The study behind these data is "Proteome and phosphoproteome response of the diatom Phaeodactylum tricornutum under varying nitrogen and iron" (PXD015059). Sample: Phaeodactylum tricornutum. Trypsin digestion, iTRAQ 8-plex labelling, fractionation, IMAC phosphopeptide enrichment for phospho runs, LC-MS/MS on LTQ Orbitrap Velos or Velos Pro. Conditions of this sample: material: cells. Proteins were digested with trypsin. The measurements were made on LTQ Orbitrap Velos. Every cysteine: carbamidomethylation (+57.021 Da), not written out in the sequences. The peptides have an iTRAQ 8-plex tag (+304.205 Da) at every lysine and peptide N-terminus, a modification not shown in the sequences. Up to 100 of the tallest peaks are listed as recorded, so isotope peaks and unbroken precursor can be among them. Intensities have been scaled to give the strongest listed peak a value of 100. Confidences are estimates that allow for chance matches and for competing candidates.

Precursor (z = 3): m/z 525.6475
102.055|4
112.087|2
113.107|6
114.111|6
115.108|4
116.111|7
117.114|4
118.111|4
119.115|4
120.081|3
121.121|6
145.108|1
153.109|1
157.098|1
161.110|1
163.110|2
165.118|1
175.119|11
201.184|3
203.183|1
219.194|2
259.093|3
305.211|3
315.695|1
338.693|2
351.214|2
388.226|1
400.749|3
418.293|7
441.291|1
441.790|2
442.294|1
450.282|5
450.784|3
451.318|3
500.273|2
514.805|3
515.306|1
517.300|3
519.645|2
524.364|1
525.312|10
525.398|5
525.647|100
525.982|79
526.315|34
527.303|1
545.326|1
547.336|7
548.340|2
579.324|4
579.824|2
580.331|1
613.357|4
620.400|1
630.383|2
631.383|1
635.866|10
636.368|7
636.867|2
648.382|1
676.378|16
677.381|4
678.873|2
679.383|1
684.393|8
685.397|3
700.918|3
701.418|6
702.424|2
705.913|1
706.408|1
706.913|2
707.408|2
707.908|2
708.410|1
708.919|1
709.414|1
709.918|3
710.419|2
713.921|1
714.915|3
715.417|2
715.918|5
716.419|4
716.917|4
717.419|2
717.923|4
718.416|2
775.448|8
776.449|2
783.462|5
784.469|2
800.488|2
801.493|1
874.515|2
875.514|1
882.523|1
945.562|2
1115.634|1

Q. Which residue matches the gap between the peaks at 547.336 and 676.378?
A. Spacing 129.042 -> glutamate (E), residue mass 129.043.

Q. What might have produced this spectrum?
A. IEEVVALWRR
P(correct): 99%

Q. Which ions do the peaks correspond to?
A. {"525.647": "parent^3+", "525.982": "parent^3+ M+1", "526.315": "parent^3+ M+2", "676.378": "b3", "175.119": "y1", "775.448": "b4", "684.393": "y5-NH3", "418.293": "b1", "116.111": "reporter", "547.336": "b2", "113.107": "reporter", "701.418": "y5", "114.111": "reporter", "121.121": "reporter", "450.282": "y7^2+", "783.462": "y6-NH3", "118.111": "reporter", "117.114": "reporter", "115.108": "reporter", "119.115": "reporter", "102.055": "imm E", "677.381": "b3 M+1", "579.324": "y9^2+", "613.357": "y4-NH3", "400.749": "y6^2+", "259.093": "internal-EE", "305.211": "tag ion", "685.397": "y5-NH3 M+1", "514.805": "y8^2+", "700.918": "b9^2+", "450.784": "y7^2+ M+1", "517.300": "y3", "500.273": "y3-NH3", "579.824": "y9^2+ M+1", "351.214": "y5^2+", "800.488": "y6", "784.469": "y6-NH3 M+1", "776.449": "b4 M+1", "874.515": "b5", "112.087": "imm R-NH3", "945.562": "b6", "702.424": "y5 M+1", "519.645": "parent-H2O^3+", "630.383": "y4", "548.340": "b2 M+1", "648.382": "a3", "315.695": "y4^2+", "801.493": "y6 M+1", "515.306": "y8^2+ M+1", "580.331": "y9^2+ M+2", "882.523": "y7-NH3", "875.514": "b5 M+1", "631.383": "y4 M+1"}

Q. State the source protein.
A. Coatomer subunit beta' (COPbeta2, B7FZS9), residues 786 to 795.

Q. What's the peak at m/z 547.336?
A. m/z 547.336: b2, the first 2 residues (IE), charge 1+.

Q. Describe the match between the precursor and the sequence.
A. By calculation the m/z is 525.6488, which means an error of -2.6 ppm.